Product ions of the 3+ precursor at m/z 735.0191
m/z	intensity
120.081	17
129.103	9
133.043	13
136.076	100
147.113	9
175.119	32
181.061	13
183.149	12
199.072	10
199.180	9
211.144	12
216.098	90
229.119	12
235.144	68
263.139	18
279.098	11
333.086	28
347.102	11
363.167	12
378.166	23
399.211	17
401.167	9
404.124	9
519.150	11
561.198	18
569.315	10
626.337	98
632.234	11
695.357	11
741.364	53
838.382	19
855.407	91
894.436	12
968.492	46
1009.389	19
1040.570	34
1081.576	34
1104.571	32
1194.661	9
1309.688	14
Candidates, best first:
  VYDAC[Carbamidomethyl]GDIDILINN[Deamidated]GGISHR, 0.99
PTMs: carbamidomethylation on C5 and deamidation on N14 | Chemical formula: C93H147N27O33S | Monoisotopic mass: 2202.0375 Da | Precursor mass error: -0.9 ppm | Matched intensity: 70% | Bond coverage: 12 of 19 | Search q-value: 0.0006 | Source protein: Dehydrogenase/reductase SDR family protein 7-like (LOC118267318, A0A2H1X2R5) | Protein positions: 125-144 | Precursor neutral mass: 2202.035 Da | Residues whose order the peaks leave open: V1-Y2, A4-I8, G16-I17, S18-H19
Peak assignments: 133.043 (imm C(cam)) | 136.076 (imm Y) | 175.119 (y_1) | 229.119 (internal-DI) | 235.144 (a_2) | 263.139 (b_2) | 279.098 (internal-YD) | 333.086 (internal-C[Carbamidomethyl]GD) | 347.102 (internal-DAC[Carbamidomethyl]) | 378.166 (b_3) | 399.211 (y_3) | 401.167 (internal-GDID) | 404.124 (internal-DAC[Carbamidomethyl]G) | 569.315 (y_5) | 626.337 (y_6) | 741.364 (y_7) | 838.382 (y_8-NH3) | 855.407 (y_8) | 968.492 (y_9) | 1009.389 (b_9) | 1081.576 (y_10) | 1194.661 (y_11) | 1309.688 (y_12)

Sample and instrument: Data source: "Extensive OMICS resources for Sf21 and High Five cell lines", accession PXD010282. Species listed for the study: Spodoptera frugiperda and Trichoplusia ni. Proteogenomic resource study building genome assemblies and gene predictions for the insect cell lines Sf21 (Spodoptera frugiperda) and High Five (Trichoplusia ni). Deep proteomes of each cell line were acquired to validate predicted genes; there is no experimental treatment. Recorded for this sample: strain: Sf21; material: cells; extract: tryptic peptides, high pH reversed-phase prefractionated; method: MaxQuant Andromeda peak list, HCD FTMS. Proteins were proteolysed with trypsin. Where isotope peaks gave a fragment's charge, it was converted to its singly charged m/z.